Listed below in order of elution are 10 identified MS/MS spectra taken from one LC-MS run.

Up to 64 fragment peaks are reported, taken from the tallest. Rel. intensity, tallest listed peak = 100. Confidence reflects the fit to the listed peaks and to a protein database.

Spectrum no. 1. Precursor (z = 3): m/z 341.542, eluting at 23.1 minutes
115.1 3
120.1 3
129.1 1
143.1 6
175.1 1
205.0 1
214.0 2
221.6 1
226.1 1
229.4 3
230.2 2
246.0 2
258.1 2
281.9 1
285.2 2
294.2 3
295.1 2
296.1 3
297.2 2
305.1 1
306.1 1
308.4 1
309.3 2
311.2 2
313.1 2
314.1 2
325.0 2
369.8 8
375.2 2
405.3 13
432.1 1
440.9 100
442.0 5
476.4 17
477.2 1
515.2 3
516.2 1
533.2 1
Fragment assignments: 369.8 [y7²⁺], 405.3 [y8²⁺ +A], 440.9 [y9²⁺ +A], 294.2 [y9³⁺], 476.4 [y10²⁺ +A], 143.1 [b2 +AA], 214.0 [b3 +A], 115.1 [a2]
Best candidate: AAAAAPKPAVR [confident]
Theoretical neutral mass: 1021.6033 Da; Measured neutral mass: 1021.604 Da

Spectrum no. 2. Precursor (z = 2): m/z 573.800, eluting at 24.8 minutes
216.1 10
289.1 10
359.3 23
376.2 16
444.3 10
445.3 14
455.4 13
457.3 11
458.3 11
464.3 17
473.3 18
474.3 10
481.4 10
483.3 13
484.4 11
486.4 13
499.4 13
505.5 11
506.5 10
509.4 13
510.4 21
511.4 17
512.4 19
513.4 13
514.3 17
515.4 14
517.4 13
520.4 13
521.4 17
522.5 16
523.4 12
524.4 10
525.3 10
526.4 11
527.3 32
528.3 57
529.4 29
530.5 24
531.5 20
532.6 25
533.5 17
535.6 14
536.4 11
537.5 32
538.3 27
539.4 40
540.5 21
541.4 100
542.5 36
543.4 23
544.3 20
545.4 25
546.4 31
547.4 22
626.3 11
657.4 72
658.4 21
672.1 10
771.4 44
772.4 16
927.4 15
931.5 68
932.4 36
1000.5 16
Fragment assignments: 359.3 [y3 +VLK], 657.4 [y6 +PSN], 771.4 [y7 +N], 931.5 [y8 +C[Carbamidomethyl]], 216.1 [b2 +SK], 376.2 [b3 +C[Carbamidomethyl]], 1000.5 [b9], 473.3 [y4 or b4-NH3], 658.4 [y6 13C], 772.4 [y7 13C], 932.4 [y8 13C]
Best candidate: SKC[Carbamidomethyl]NPSNVLK [confident]
Theoretical neutral mass: 1145.5863 Da; Measured neutral mass: 1145.585 Da

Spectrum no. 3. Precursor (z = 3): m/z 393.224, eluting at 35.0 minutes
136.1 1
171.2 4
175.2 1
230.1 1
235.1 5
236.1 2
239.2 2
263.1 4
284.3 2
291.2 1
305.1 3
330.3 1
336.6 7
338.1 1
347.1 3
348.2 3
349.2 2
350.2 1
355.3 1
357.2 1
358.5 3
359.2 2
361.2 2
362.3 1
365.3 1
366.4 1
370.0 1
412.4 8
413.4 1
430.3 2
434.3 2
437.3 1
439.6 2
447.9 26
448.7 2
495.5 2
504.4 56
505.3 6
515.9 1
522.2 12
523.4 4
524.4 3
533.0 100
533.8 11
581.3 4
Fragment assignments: 305.1 [y3 +GTK], 581.3 [y5 +FE], 412.4 [y7²⁺ +NK], 447.9 [y8²⁺ +A], 504.4 [y9²⁺ +L], 533.0 [y10²⁺ +G], 171.2 [b2 +LG]
Best candidate: LGLANKFEGTK [confident]
Theoretical neutral mass: 1176.6503 Da; Measured neutral mass: 1176.650 Da

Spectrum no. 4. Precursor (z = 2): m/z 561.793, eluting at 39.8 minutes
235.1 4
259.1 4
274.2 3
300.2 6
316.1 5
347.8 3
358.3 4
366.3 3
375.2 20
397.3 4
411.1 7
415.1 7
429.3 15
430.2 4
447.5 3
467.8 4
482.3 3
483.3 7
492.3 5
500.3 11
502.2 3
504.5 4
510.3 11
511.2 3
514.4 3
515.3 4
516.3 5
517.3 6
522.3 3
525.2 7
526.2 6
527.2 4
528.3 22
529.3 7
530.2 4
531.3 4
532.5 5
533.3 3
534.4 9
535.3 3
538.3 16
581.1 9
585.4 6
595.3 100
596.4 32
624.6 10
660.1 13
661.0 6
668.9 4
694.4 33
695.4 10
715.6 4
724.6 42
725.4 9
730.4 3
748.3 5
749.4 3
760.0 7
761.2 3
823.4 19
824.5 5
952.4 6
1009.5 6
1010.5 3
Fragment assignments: 274.2 [y2 +VR], 375.2 [y3 +T], 538.3 [y4 +Y], 595.3 [y5 +G], 694.4 [y6 +V], 823.4 [y7 +E], 952.4 [y8 +E], 1009.5 [y9 +G], 300.2 [b3 +LGE], 429.3 [b4 +E], 528.3 [b5 +V], 585.4 [b6 +G], 748.3 [b7 +Y], 358.3 [y3-NH3], 510.3 [b5-H2O], 730.4 [b7-H2O], 500.3 [a5], 430.2 [b4 13C], 511.2 [b5-H2O 13C], 529.3 [b5 13C], 596.4 [y5 13C], 695.4 [y6 13C], 749.4 [b7 13C], 824.5 [y7 13C], 1010.5 [y9 13C]
Best candidate: LGEEVGYTVR [confident]
Theoretical neutral mass: 1121.5717 Da; Measured neutral mass: 1121.571 Da

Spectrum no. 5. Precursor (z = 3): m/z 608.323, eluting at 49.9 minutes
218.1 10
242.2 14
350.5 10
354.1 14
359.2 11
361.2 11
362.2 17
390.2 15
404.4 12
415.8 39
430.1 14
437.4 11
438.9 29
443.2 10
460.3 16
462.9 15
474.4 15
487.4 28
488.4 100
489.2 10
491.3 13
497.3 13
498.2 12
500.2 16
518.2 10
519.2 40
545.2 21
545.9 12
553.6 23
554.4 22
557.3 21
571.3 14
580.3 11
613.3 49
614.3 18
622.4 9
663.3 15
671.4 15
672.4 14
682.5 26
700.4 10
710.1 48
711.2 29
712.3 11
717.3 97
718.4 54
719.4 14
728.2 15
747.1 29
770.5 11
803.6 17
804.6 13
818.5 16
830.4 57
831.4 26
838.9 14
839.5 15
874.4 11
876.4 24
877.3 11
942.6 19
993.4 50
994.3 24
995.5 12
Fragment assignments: 218.1 [y2 +AK], 460.3 [y4 +EL], 717.3 [y6 +QE], 830.4 [y7 +L], 415.8 [y7²⁺], 557.3 [y10²⁺ +PSV], 663.3 [y12²⁺ +DP], 242.2 [b3 +VAA], 613.3 [b6 +QQD], 404.4 [b8²⁺ +PP], 993.4 [b10 +SV], 497.3 [b10²⁺], 553.6 [b11²⁺ +L], 682.5 [b13²⁺ +QE], 747.1 [b14²⁺ +E], 803.6 [b15²⁺ +L], 838.9 [b16²⁺ +A], 443.2 [y4-NH3], 488.4 [b10-H2O²⁺], 614.3 [b6 13C], 718.4 [y6 13C], 831.4 [y7 13C], 994.3 [b10 13C]
Best candidate: VAAQQDPPSVLQEELAK [confident]
Theoretical neutral mass: 1821.9472 Da; Measured neutral mass: 1821.947 Da

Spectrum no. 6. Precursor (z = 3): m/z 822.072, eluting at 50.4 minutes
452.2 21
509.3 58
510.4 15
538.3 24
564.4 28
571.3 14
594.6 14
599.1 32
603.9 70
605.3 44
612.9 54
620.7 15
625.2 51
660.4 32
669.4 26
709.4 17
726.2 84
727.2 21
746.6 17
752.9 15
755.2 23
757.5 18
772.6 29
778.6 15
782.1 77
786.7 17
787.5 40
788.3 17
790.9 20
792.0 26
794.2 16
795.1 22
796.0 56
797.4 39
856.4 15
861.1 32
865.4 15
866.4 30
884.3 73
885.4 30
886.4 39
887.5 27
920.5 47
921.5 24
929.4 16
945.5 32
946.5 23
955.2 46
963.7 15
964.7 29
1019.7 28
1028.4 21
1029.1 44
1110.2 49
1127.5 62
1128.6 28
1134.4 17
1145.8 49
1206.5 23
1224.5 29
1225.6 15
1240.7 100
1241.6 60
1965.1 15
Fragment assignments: 538.3 [y4], 625.2 [y5 +S], 726.2 [y6 +T], 797.4 [y7 +A], 884.3 [y8 +S], 1224.5 [y12], 612.9 [y12²⁺], 929.4 [b8], 1028.4 [b9 +V], 1240.7 [b11 +VL], 620.7 [b11²⁺], 755.2 [b14²⁺ +PAT], 790.9 [b15²⁺ +A], 920.5 [b18²⁺ +SAT], 1110.2 [b21²⁺ +SEY], 1145.8 [b22²⁺ +A], 866.4 [y8-H2O], 1206.5 [y12-H2O], 746.6 [b14-H2O²⁺], 782.1 [b15-H2O²⁺], 1019.7 [b20-H2O²⁺], 564.4 [y11²⁺ or b10²⁺], 660.4 [b12-H2O²⁺ or y13-H2O²⁺], 669.4 [y13²⁺ or b12²⁺], 955.2 [y9 or b19-H2O²⁺], 1127.5 [y11 or b10], 727.2 [y6 13C], 885.4 [y8 13C], 1225.6 [y12 13C], 1241.6 [b11 13C]
Best candidate: AVFETHDEVVLPATASATSEYAR [confident]
Theoretical neutral mass: 2463.1918 Da; Measured neutral mass: 2463.194 Da

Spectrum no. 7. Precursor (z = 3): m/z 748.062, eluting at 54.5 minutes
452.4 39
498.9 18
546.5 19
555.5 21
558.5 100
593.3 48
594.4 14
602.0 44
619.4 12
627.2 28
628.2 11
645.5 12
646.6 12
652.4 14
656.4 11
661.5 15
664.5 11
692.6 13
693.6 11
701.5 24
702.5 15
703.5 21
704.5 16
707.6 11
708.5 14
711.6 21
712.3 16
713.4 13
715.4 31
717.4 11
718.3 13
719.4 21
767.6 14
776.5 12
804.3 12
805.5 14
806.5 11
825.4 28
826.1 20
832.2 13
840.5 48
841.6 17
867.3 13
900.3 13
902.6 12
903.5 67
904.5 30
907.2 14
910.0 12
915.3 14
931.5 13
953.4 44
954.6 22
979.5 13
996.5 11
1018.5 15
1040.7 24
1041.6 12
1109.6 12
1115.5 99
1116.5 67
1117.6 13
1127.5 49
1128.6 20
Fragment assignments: 593.3 [y5], 903.5 [y8 +PNV], 452.4 [y8²⁺], 1018.5 [y9 +D], 1115.5 [y10 +P], 558.5 [y10²⁺], 602.0 [y11²⁺ +S], 645.5 [y12²⁺ +S], 656.4 [b6], 840.5 [b8 +AL], 953.4 [b9 +L], 1040.7 [b10 +S], 1127.5 [b11 +S], 825.4 [b16²⁺], 907.2 [b17²⁺ +Y], 594.4 [y5 13C], 841.6 [b8 13C], 904.5 [y8 13C], 954.6 [b9 13C], 1041.6 [b10 13C], 1116.5 [y10 13C], 1128.6 [b11 13C]
Best candidate: KPTAEEALLSSPDPNVYAALR [confident]
Theoretical neutral mass: 2241.1641 Da; Measured neutral mass: 2241.164 Da

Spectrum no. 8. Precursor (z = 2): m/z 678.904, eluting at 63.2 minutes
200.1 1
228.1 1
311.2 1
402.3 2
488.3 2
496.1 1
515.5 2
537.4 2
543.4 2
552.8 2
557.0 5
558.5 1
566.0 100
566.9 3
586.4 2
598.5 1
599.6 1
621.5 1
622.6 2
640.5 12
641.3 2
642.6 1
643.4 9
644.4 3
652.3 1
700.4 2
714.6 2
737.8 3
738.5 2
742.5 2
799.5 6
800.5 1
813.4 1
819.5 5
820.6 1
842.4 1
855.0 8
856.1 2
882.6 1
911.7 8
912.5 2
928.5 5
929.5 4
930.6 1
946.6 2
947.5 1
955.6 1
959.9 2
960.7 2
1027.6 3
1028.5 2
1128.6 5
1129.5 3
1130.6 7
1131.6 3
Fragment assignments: 402.3 [y3 +LNR], 515.5 [y4 +I], 586.4 [y5 +A], 643.4 [y6 +G], 799.5 [y8 +GV], 946.6 [y9 +F], 1130.6 [y11 +PS], 566.0 [y11²⁺], 622.6 [y12²⁺ +L], 714.6 [b7], 955.6 [b10 +GAI], 928.5 [y9-H2O], 557.0 [y11-H2O²⁺], 644.4 [y6 13C], 800.5 [y8 13C], 947.5 [y9 13C], 1131.6 [y11 13C]
Best candidate: ILPSFGVGAILNR [confident]
Theoretical neutral mass: 1355.7925 Da; Measured neutral mass: 1355.793 Da

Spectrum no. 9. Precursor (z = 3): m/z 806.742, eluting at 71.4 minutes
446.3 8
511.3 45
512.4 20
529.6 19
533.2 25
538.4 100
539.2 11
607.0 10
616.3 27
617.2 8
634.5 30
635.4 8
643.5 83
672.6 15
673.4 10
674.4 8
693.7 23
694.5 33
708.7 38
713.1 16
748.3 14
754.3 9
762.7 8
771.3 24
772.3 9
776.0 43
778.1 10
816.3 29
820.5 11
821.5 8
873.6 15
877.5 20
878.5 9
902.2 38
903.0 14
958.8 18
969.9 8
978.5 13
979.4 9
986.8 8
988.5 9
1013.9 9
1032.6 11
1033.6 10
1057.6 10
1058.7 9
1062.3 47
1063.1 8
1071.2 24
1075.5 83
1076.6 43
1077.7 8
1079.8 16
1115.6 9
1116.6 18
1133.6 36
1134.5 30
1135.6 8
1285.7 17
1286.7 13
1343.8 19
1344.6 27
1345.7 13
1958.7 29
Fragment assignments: 446.3 [y4], 533.2 [y5 +S], 634.5 [y6 +T], 820.5 [y7 +W], 877.5 [y8 +G], 978.5 [y9 +T], 1075.5 [y10 +P], 538.4 [y10²⁺], 1285.7 [y12 +PL], 643.5 [y12²⁺], 816.3 [y15²⁺ +PFT], 873.6 [y16²⁺ +D], 902.2 [y17²⁺ +G], 958.8 [y18²⁺ +L], 1071.2 [y20²⁺ +PQ], 1032.6 [b9], 1133.6 [b10 +T], 1343.8 [b12 +PL], 672.6 [b12²⁺], 1057.6 [y10-H2O], 1062.3 [y20-H2O²⁺], 1115.6 [b10-H2O], 1116.6 [b10-NH3], 607.0 [b11-H2O²⁺], 762.7 [b14-H2O²⁺], 771.3 [b7-NH3 or b14²⁺], 635.4 [y6 13C], 821.5 [y7 13C], 878.5 [y8 13C], 979.4 [y9 13C], 1058.7 [y10-H2O 13C], 1076.6 [y10 13C], 1134.5 [b10 13C], 1286.7 [y12 13C]
Best candidate: NYPQLGDPFTPLPTGWTSALSR [confident]
Theoretical neutral mass: 2417.2016 Da; Measured neutral mass: 2417.204 Da

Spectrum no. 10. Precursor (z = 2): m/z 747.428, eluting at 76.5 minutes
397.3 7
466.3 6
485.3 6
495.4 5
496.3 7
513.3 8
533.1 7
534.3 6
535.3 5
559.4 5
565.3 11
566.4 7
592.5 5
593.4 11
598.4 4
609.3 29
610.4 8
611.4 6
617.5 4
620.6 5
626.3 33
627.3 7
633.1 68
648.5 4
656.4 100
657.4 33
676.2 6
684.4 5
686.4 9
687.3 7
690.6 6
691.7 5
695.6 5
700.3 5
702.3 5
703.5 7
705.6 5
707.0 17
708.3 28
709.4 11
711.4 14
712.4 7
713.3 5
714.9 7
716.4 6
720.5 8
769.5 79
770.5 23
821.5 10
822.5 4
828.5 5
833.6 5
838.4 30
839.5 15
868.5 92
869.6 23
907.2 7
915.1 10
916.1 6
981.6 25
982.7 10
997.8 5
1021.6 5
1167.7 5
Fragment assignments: 559.4 [y5], 656.4 [y6 +P], 769.5 [y7 +I], 868.5 [y8 +V], 981.6 [y9 +L], 1167.7 [y10 +W], 633.1 [y11²⁺ +P], 513.3 [b4], 626.3 [b5 +L], 838.4 [b7 +VI], 496.3 [b4-NH3], 609.3 [b5-NH3], 708.3 [b6-NH3], 821.5 [b7-NH3], 485.3 [a4], 610.4 [b5-NH3 13C], 627.3 [b5 13C], 657.4 [y6 13C], 709.4 [b6-NH3 13C], 770.5 [y7 13C], 822.5 [b7-NH3 13C], 839.5 [b7 13C], 869.6 [y8 13C], 982.7 [y9 13C]
Best candidate: DNPWLVIPISALR [confident]
Theoretical neutral mass: 1492.8402 Da; Measured neutral mass: 1492.841 Da

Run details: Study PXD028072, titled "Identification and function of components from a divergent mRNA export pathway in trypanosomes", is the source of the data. The analysed material came from Trypanosoma cruzi Dm28c. The study looks for protein interactors of the mRNA export factors TcSub2 and TceIF4AIII in Trypanosoma cruzi, to find new parts of the trypanosome mRNA maturation and export machinery. Each bait purification is paired with a wild-type control purification. Conditions of this sample: strain: Dm28c; treatment: pull-down bait TcSub2. The protease used was trypsin. The mass spectrometer used for acquisition was LTQ Orbitrap XL ETD. Fragments were measured at unit resolution, so match them within 0.5 m/z.